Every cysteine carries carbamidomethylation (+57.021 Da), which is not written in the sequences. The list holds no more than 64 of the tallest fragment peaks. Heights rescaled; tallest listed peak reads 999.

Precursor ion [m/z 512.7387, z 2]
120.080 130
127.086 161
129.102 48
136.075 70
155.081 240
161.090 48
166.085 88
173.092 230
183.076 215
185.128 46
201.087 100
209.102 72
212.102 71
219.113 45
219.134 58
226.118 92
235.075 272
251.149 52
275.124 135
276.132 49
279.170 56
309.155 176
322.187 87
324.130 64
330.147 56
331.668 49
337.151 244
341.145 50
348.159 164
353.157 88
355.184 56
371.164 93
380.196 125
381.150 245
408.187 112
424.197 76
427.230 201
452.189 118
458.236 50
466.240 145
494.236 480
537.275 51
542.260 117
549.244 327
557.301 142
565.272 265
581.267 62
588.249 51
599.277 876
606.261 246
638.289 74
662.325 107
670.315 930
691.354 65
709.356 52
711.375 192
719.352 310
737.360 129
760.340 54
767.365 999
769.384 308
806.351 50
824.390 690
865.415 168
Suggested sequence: EAGPAGDAHIS (confidence 99%)
Mods: none; Molecular formula: C42H65N13O17; Calculated monoisotopic mass: 1023.4621 Da; From protein: DUF1023 domain-containing protein (APY09_01985, A0A0V8RYN8); Species: Schaalia odontolytica; Neutral mass: 1023.463 Da; Residues whose order the peaks leave open: E1-A2, A8-H9, I10-S11
Ion assignments: int. GP-28 (127.086), int. GP (155.081), a2 (173.092), b2-18 (183.076), b2 (201.087), int. AH (209.102), y2 (219.134), int. AGP (226.118), int. HI (251.149), int. AHI (322.187), int. DAH (324.130), b4-18 (337.151), int. PAGD (341.145), int. GDAH (381.150), b5-18 (408.187), y4 (427.230), y5 (542.260), int. PAGDAH (549.244), y6-18 (581.267), y6 (599.277), y7 (670.315), y8 (767.365), y9 (824.390)

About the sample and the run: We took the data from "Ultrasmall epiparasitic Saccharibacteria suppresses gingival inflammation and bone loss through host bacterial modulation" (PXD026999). Source species: Schaalia odontolytica. Sample conditions: material: cell wall; medium: brain heart infusion (BHI) broth; time: 24 h growth; extract: mutanolysin-released cell wall proteins. Cleaved with trypsin. Instrument of acquisition: Orbitrap Fusion.